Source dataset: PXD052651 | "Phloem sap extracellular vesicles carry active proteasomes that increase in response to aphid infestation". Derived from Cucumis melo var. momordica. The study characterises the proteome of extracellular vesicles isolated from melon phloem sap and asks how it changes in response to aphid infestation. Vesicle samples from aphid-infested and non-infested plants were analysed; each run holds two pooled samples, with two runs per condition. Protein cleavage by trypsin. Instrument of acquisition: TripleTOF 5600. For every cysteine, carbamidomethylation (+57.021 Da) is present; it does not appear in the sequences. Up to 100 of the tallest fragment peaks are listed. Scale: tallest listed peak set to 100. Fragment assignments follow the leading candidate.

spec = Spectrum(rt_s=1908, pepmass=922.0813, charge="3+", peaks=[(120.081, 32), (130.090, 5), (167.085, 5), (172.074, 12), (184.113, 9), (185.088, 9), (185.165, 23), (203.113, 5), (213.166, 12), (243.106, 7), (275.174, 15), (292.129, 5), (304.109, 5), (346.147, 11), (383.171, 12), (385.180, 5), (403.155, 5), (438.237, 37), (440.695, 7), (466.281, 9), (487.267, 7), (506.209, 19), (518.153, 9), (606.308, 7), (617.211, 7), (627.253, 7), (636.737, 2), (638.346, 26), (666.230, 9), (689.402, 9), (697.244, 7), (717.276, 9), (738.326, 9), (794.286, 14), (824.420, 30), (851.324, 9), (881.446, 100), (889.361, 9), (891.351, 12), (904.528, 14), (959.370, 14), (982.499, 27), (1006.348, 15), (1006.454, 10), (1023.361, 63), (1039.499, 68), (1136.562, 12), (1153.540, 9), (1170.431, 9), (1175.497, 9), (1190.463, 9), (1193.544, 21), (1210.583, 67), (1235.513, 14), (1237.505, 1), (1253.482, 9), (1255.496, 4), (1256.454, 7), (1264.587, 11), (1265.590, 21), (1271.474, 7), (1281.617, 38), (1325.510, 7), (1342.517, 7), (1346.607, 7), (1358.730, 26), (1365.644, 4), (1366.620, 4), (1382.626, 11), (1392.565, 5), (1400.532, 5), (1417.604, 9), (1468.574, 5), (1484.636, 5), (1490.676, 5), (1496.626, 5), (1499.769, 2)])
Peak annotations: 275.174 (y3 +GAK), 438.237 (y4 +Y), 638.346 (y6 +SI), 824.420 (y8 +GE), 881.446 (y9 +G), 982.499 (y10 +T), 1039.499 (y11 +G), 1153.540 (y12 +N), 1210.583 (y13 +G), 1281.617 (y14 +A), 1006.454 (b8), 1235.513 (b11 +GGD), 1193.544 (y13-NH3), 1264.587 (y14-NH3), 1365.644 (y15-NH3), 1490.676 (b14-CH4SO), 185.165 (a2), 1382.626 (precursor 2+), 172.074 (internal GN), 292.129 (internal YGA), 506.209 (internal PNFM(ox)), 120.081 (Imm-F)
Best candidate: VIPNFM(ox)CQGGDFTAGNGTGGESIYGAK
Probability: 90%
Modified residues: oxidation on M6
Molecular formula: C118H178N32O41S2
Error: -1.7 ppm
Intensity explained: 53%
Backbone bonds with an ion: 12 of 26
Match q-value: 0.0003
Precursor neutral mass: 2763.222 Da
Residues whose order the peaks leave open: V1-Q8, G9-D11, F12-T13, G20-E21, S22-I23, G25-K27